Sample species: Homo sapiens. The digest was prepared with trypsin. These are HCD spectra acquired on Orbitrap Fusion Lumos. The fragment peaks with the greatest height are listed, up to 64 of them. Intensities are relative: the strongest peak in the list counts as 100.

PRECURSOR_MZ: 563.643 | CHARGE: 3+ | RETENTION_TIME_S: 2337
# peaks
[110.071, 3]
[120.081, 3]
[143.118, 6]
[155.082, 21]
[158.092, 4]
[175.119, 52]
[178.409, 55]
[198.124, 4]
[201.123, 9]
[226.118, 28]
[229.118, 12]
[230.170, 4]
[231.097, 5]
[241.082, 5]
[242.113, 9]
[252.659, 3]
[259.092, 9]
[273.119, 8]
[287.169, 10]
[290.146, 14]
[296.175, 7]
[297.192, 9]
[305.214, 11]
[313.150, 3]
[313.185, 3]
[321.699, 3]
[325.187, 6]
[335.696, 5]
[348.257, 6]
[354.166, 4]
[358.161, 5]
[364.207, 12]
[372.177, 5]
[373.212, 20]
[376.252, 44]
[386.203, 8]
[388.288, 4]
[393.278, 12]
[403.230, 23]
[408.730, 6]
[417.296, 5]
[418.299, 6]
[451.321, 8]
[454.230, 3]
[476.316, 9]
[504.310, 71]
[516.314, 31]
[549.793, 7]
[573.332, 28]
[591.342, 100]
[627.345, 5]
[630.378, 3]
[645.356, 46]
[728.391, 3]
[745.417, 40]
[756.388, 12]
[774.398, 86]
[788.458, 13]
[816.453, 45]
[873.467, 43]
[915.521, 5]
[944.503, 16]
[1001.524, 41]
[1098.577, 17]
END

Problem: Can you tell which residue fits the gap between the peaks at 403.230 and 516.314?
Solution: The distance between the peaks is 113.084, which fits the residue mass of leucine or isoleucine (L/I), 113.084.

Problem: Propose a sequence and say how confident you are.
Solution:
1. (+304.21)-AQSPGAVEEILDR: very high, 99%

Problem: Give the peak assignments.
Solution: 175.119 [y1] | 290.146 [y2] | 403.230 [y3] | 516.314 [y4] | 645.356 [y5] | 774.398 [y6] | 873.467 [y7] | 944.503 [y8] | 1001.524 [y9] | 1098.577 [y10] | 549.793 [y10^2+] | 376.252 [b1] | 504.310 [b2] | 591.342 [b3] | 745.417 [b5] | 816.453 [b6] | 915.521 [b7] | 158.092 [y1-NH3] | 273.119 [y2-NH3] | 386.203 [y3-NH3] | 627.345 [y5-H2O] | 756.388 [y6-H2O] | 573.332 [b3-H2O] | 728.391 [b5-NH3] | 348.257 [a1] | 476.316 [a2] | 788.458 [a6] | 155.082 [int. PG] | 201.123 [int. VE-CO] | 226.118 [int. PGA] | 229.118 [int. VE] | 231.097 [int. EE-CO] | 241.082 [int. EE-H2O] | 242.113 [int. SPG] | 259.092 [int. EE] | 313.150 [int. QSP] | 325.187 [int. PGAV] | 354.166 [int. EEI-H2O] | 358.161 [int. VEE] | 372.177 [int. EEI] | 454.230 [int. PGAVE] | 305.214 [cleaved tag]

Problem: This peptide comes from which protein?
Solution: BET1-like protein (BET1L, Q9NYM9), residues 7 to 19.

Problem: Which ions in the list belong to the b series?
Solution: b1, b2, b3, b5, b6 and b7.

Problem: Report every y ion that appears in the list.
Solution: y1, y2, y3, y4, y5, y6, y7, y8, y9 and y10.